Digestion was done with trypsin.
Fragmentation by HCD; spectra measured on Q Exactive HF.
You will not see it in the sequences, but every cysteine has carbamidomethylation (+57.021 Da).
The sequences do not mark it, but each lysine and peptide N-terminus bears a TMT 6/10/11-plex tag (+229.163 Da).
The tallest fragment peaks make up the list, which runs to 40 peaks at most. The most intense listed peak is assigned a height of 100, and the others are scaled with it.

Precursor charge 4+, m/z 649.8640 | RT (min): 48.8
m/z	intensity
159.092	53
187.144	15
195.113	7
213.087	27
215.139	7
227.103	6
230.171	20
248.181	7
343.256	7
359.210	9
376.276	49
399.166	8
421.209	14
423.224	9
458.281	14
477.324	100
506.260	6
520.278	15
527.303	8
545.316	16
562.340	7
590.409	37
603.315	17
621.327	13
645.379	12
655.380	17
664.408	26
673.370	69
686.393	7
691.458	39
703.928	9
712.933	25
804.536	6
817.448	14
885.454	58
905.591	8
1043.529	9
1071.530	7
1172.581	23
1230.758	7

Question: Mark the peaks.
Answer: 159.092 [immonium W] | 187.144 [TL-CO internal] | 195.113 [PP internal] | 213.087 [PD internal] | 215.139 [TL internal] | 227.103 [PE internal] | 230.171 [cleaved tag] | 359.210 [b1] | 376.276 [y1] | 399.166 [PDW internal] | 421.209 [PPPE internal] | 423.224 [PPEV internal] | 458.281 [b2] | 477.324 [y2] | 520.278 [PPPEV internal] | 527.303 [b3-H2O] | 545.316 [b3] | 590.409 [y3] | 621.327 [PPPEVT internal] | 645.379 [a4] | 664.408 [y10 2+] | 673.370 [b4] | 691.458 [y4] | 703.928 [y11-H2O 2+] | 712.933 [y11 2+] | 804.536 [y5] | 885.454 [b6] | 905.591 [y6] | 1071.530 [b7] | 1172.581 [b8] | 1230.758 [y9]

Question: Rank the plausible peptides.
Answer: EVSQPDWTPPPEVTLTLTK
Confidence in the match: very strong
Runners-up: nothing close

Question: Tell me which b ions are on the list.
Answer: b1, b2, b3, b4, b6, b7 and b8.

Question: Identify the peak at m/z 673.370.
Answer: The ion b4 gives the peak at m/z 673.370; it corresponds to the first 4 residues (EVSQ), charge 1+.

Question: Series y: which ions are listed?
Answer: y1, y2, y3, y4, y5, y6, y9, y10 and y11.